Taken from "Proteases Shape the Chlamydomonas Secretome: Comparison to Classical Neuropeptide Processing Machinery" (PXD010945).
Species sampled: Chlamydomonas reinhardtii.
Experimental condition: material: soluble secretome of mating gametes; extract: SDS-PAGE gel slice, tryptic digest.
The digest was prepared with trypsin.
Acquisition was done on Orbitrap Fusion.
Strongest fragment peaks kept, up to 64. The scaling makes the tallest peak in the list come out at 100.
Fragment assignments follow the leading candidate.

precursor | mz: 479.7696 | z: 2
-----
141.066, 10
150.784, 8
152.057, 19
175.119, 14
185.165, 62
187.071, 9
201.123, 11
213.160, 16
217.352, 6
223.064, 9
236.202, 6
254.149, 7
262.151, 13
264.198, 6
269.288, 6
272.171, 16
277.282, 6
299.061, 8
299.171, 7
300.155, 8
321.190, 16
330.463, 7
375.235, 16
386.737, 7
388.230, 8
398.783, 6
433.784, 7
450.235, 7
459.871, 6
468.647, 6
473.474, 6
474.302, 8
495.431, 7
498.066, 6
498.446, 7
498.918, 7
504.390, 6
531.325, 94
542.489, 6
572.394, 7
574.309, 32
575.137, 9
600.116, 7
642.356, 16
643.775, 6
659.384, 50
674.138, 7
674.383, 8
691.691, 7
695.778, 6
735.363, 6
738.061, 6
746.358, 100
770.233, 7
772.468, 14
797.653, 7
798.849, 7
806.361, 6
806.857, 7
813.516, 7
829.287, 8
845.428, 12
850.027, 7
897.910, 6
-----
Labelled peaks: 175.119 [y1 +R], 262.151 [y2 +S], 375.235 [y3 +L], 474.302 [y4 +V], 531.325 [y5 +G], 659.384 [y6 +Q], 772.468 [y7 +L], 386.737 [y7++], 187.071 [b2 +AD], 300.155 [b3 +L], 642.356 [y6-NH3], 321.190 [y6-H2O++], 299.171 [int. LQG]
Possible sequences: {"ADLQGVLSR": "99%"}
Mods: none
Elemental formula: C40H71N13O14
Error: +0.3 ppm
Share of listed intensity explained: 32%
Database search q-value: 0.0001
Source protein: 5-oxoprolinase (CHLRE_07g325748v5, A0A2K3DJF9)
Species: Chlamydomonas reinhardtii
Measured neutral mass: 957.525 Da